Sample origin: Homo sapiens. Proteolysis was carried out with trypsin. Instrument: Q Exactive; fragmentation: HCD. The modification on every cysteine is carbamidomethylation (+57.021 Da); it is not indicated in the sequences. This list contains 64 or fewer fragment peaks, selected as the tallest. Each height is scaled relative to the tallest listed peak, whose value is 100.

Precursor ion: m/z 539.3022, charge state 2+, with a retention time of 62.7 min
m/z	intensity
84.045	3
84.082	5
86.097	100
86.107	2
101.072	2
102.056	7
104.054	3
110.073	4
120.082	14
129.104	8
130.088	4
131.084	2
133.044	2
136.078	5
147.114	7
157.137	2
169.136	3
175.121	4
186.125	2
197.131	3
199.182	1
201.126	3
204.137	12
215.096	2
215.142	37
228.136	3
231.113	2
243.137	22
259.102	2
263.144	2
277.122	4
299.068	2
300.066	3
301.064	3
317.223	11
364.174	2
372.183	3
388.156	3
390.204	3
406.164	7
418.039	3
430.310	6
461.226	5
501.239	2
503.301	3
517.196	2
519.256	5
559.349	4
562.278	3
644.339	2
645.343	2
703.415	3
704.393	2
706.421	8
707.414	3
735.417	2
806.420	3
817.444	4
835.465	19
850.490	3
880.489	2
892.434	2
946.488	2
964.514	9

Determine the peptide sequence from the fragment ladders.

The precursor ion at m/z 539.3022 carries charge 2+, so its neutral mass is 1076.590 Da.

y series, C-terminal residue first, counted from water plus a proton (19.018):
y1 147.114: +128.096 = K
y2 204.137: +57.023 = G
y3 317.223: +113.086 = L/I
y4 430.310: +113.087 = L/I
y5 559.349: +129.039 = E
y6 706.421: +147.072 = F
y7 835.465: +129.044 = E
y8 964.514: +129.049 = E
Taking the last y ion from MH+ leaves 113.08 = L/I

Take a proton (1.007) as the start and read the b series from the N-terminus:
b2 243.137: +242.130 = possibly E + L/I, or K + N
b3 372.183: +129.046 = E
b4 519.256: +147.073 = F

The matching sequence is LEEFELLGK, which has a calculated mass of 1076.575 Da. Note that the steps do not separate L from I.

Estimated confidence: 0.99
Fragment ions:
m/z 84.045: imm(E-H2O)
m/z 84.082: imm(K-NH3)
m/z 86.097: imm(L/I)
m/z 102.056: imm(E)
m/z 120.082: imm(F)
m/z 129.104: y1-H2O+
m/z 130.088: y1-NH3+
m/z 147.114: y1+
m/z 186.125: y2-H2O+
m/z 204.137: y2+
m/z 215.142: a2+
m/z 243.137: b2+
m/z 277.122: int. EF
m/z 317.223: y3+
m/z 372.183: b3+
m/z 388.156: int. EEF-H2O
m/z 390.204: int. FEL
m/z 406.164: int. EEF
m/z 430.310: y4+
m/z 501.239: b4-H2O+
m/z 519.256: b4+
m/z 559.349: y5+
m/z 706.421: y6+
m/z 817.444: y7-H2O+
m/z 835.465: y7+
m/z 946.488: y8-H2O+
m/z 964.514: y8+